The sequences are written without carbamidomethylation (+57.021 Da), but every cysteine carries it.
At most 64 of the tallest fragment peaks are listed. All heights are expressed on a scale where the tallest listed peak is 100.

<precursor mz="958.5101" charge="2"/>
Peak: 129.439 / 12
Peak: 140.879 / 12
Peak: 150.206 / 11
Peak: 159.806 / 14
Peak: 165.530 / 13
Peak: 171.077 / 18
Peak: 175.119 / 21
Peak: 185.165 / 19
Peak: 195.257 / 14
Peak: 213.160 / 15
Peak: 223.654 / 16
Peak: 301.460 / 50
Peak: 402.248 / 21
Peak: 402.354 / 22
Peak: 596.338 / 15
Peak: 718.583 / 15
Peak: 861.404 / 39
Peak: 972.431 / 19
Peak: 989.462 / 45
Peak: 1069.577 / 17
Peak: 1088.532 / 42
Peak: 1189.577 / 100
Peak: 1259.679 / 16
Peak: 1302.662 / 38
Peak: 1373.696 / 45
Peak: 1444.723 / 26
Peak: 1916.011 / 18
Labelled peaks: 175.119 (y1 +R) | 402.248 (y3 +NL) | 861.404 (y7) | 989.462 (y8 +Q) | 1088.532 (y9 +V) | 1189.577 (y10 +T) | 1302.662 (y11 +L) | 1373.696 (y12 +A) | 1444.723 (y13 +A) | 213.160 (b2 +VL) | 972.431 (y8-NH3) | 596.338 (b7-H2O) | 185.165 (a2) | 1916.011 (precursor)
Candidate sequences:
1. VLTGTAALTVQSQEDNLR (firm, 99%)
PTMs: none | Molecular formula: C80H138N24O30 | Calculated monoisotopic mass: 1915.0011 Da | Precursor mass error: +2.4 ppm | Cleavages seen: 10 of 17 | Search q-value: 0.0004 | Order taken from the database: V1-L2, T3-T5, S12-D15, N16-L17

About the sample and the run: Derived from Sus scrofa domesticus. Digestion: trypsin. Run on Q Exactive HF, fragmented with HCD.